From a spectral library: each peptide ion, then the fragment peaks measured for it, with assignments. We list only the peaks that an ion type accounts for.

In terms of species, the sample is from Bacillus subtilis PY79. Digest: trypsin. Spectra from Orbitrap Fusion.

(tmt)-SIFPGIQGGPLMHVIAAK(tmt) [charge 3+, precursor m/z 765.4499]
101.071 39 imm(Q)
110.072 428 imm(H)
120.081 78 imm(F)
155.082 61 int(PG)
183.150 115 int(PL-CO)
186.088 44 int(QG)
209.141 165 int(HV-CO)
211.145 42 int(PL)
212.104 61 int(GGP)
230.171 430 whole tag
237.136 114 int(HV)
241.113 42 int(MH-CO)
242.151 30 int(IQ)
268.167 48 int(PGI)
269.108 98 int(MH)
289.209 37 a1+
317.203 180 b1+
350.220 33 int(HVI)
368.176 66 int(MHV)
376.277 376 y1+
396.226 76 int(PGIQ)
402.293 93 a2+
430.288 335 b2+
447.315 355 y2+
518.352 619 y3+
549.362 107 a3+
577.357 717 b3+
631.437 999 y4+
730.506 436 y5+
731.432 564 b5+
816.521 185 a6+
844.517 538 b6+
867.564 282 y6+
972.574 276 b7+
998.606 107 y7+
1029.597 350 b8+
1068.609 37 b9-H2O+
1069.598 46 b9-NH3+
1086.617 813 b9+
1183.681 39 b10+
1268.761 82 a11+
1296.752 181 b11+
1427.790 102 b12+
1536.861 68 a13+
1564.857 55 b13+
Match probability: 0.99